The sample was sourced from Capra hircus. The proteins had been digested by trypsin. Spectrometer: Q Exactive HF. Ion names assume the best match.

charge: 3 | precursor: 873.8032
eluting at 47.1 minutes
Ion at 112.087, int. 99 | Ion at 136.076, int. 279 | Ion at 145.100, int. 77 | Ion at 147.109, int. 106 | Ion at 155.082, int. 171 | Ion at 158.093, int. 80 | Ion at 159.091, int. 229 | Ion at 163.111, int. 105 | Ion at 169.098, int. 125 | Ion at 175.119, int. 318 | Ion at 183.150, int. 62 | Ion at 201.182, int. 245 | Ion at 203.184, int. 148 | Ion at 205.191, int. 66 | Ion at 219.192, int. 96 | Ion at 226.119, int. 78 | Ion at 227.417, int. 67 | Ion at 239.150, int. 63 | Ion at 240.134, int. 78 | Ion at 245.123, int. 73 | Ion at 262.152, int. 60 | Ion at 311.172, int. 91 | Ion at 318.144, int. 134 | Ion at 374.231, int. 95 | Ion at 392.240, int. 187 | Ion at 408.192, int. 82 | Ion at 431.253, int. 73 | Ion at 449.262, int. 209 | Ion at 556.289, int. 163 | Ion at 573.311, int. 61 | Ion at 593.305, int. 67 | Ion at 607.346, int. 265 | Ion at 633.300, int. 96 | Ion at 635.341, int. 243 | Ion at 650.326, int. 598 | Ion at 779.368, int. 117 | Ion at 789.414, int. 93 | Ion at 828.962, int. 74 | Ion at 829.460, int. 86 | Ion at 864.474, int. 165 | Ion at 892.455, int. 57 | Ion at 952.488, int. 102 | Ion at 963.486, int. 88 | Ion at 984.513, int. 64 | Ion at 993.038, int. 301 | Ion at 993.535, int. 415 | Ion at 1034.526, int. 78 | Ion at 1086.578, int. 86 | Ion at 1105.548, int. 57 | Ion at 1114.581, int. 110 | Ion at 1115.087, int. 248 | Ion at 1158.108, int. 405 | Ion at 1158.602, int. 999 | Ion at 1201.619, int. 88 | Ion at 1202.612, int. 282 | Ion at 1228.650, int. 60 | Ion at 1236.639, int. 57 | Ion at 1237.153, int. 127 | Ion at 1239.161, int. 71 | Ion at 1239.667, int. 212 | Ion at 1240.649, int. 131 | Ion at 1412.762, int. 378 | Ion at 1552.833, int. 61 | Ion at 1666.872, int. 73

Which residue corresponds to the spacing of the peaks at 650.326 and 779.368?
Gap: 129.042 | Match: glutamate (E) | Residue mass: 129.043

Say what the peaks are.
175.12: y1, 262.15: y2, 593.31: y5, 650.33: y6, 779.37: y7, 892.46: y8, 963.49: y9, 1034.53: y10, 1105.55: y11, 1202.61: y12, 1412.76: y14, 993.04: y19^2, 1114.58: y21^2, 392.24: b1, 449.26: b2, 635.34: b3, 789.41: b5, 952.49: b6, 828.96: b13^2, 864.47: b14^2, 158.09: y1-NH3, 245.12: y2-NH3, 408.19: y3-NH3, 633.30: y6-NH3, 984.51: y19-NH3^2, 431.25: b2-H2O, 607.35: a3, 155.08: int(PG), 169.10: int(PA), 226.12: int(GPA), 240.13: int(PAA), 311.17: int(PAAA), 318.14: int(PGY), 573.31: int(PGYVR), 112.09: Imm-R-NH3, 136.08: Imm-Y, 159.09: Imm-W, 829.46: b13^2 isotope, 993.54: y19^2 isotope, 1115.09: y21^2 isotope

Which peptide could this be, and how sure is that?
- [iTRAQ8plex]-SGWPGYVRPLPAAAIEGPAYSR	confident

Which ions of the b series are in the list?
b1, b2, b3, b5, b6, b13 and b14.